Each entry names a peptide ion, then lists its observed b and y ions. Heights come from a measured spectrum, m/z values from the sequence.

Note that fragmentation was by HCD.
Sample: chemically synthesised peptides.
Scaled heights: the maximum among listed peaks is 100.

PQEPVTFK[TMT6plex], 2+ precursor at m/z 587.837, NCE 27
226.119	51	b2
355.161	85	b3
376.276	31	y1
410.760	15	y5++
475.281	7	y6++
523.344	14	y2
539.311	5	y7++
551.282	6	b5
624.392	27	y3
652.330	4	b6
723.460	4	y4
820.513	100	y5
949.556	31	y6

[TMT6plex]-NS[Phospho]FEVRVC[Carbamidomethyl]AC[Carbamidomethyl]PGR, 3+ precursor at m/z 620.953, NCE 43
175.119	87	y1
232.140	5	y2
329.193	50	y3
344.213	37	b1
360.649	3	y6++
488.234	7	y8++
489.224	23	y4
511.211	4	b2
537.768	100	y9++
651.299	3	b8++
675.824	11	y11++
720.292	48	y6
787.323	7	b4
819.360	38	y7

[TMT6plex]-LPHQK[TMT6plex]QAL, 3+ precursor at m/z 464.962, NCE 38
132.102	13	y1
203.139	3	y2
289.187	22	b3++
343.254	100	b1
353.216	35	b4++
440.307	40	b2
477.290	4	y6++
525.817	8	y7++
531.845	19	b5++
577.366	50	b3
688.456	17	y4
705.424	3	b4
816.514	10	y5

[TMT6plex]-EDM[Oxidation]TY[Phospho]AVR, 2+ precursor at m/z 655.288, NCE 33
175.119	100	y1
274.187	3	y2
345.224	2	y3
359.213	20	b1
474.240	53	b2
588.254	17	y4
621.275	3	b3
689.302	6	y5
722.323	3	b4
836.337	10	y6
951.364	4	y7
965.352	3	b5
1036.390	11	b6
1135.458	14	b7

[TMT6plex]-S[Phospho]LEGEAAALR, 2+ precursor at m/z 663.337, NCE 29
175.119	100	y1
288.203	13	y2
397.169	65	b1
430.277	18	y4
501.314	68	y5
510.253	5	b2
630.357	19	y6
639.295	34	b3
687.378	70	y7
816.421	30	y8
825.359	19	b5
896.396	10	b6
929.505	43	y9
1038.471	17	b8
1151.555	11	b9

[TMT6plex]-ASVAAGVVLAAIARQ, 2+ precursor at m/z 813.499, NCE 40
147.076	38	y1
301.207	67	b1
303.178	10	y2
374.215	11	y3
388.239	100	b2
487.308	67	b3
499.311	20	y10++
534.830	15	y11++
558.345	72	b4
629.373	48	y6
686.403	82	b6
740.464	13	b14++
785.472	77	b7
884.540	59	b8
940.594	18	y9
997.624	56	b9
1068.661	45	b10
1139.699	54	b11
1238.758	21	y13
1325.790	36	y14

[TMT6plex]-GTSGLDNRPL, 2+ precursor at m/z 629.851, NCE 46
229.155	100	y2
287.192	22	b1
385.256	9	y3
388.239	21	b2
475.271	23	b3
499.299	96	y4
515.778	3	b8++
532.293	80	b4
614.326	4	y5
645.377	24	b5
760.404	60	b6
784.431	3	y7
871.463	4	y8
874.447	16	b7
972.511	2	y9
1030.548	1	b8

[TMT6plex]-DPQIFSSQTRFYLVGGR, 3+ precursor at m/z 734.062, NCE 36
175.119	17	y1
289.162	7	y3
345.197	57	b1
388.230	5	y4
501.314	5	y5
534.801	2	y9++
570.308	20	b3
664.378	7	y6
683.393	22	b4
685.862	3	y12++
695.370	6	b10++
759.397	5	y13++
768.904	3	b11++
811.446	11	y7
815.939	5	y14++
830.461	6	b5
850.436	8	b12++
879.968	2	y15++
906.978	12	b13++
917.493	4	b6
928.494	100	y16++
956.512	6	b14++
985.023	4	b15++
1004.525	3	b7
1013.533	7	b16++
1132.584	2	b8

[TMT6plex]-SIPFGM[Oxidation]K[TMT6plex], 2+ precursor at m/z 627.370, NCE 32
317.202	59	b1
376.276	12	y1
412.731	8	y5++
430.286	100	b2
469.273	2	y6++
580.333	6	y3
674.407	5	b4
727.401	2	y4
731.429	3	b5
824.454	31	y5
937.538	2	y6

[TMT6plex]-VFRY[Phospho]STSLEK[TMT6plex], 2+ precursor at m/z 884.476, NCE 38
329.239	33	b1
376.276	100	y1
476.307	13	b2
505.318	20	y2
618.402	12	y3
632.408	11	b3
646.826	9	y8++
696.842	8	b9++
705.434	19	y4
720.360	15	y9++
893.514	11	y6
962.470	7	b5
1136.544	7	y7
1392.676	30	b9

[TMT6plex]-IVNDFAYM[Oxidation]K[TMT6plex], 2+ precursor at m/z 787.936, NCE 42
343.254	100	b1
376.276	35	y1
442.323	30	b2
523.311	2	y2
556.366	11	b3
671.393	50	b4
686.374	1	y3
818.461	16	b5
889.498	16	b6
1052.561	5	b7

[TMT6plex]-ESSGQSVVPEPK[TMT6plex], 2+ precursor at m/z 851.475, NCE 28
359.213	12	b1
376.276	3	y1
446.245	6	b2
473.328	100	y2
533.277	6	b3
590.298	4	b4
602.371	3	y3
699.424	93	y4
718.357	11	b5
798.492	18	y5
805.389	12	b6
897.561	3	y6
904.457	27	b7
984.593	5	y7
1003.526	51	b8
1169.673	2	y9
1229.621	19	b10
1256.705	1	y10
1343.737	2	y11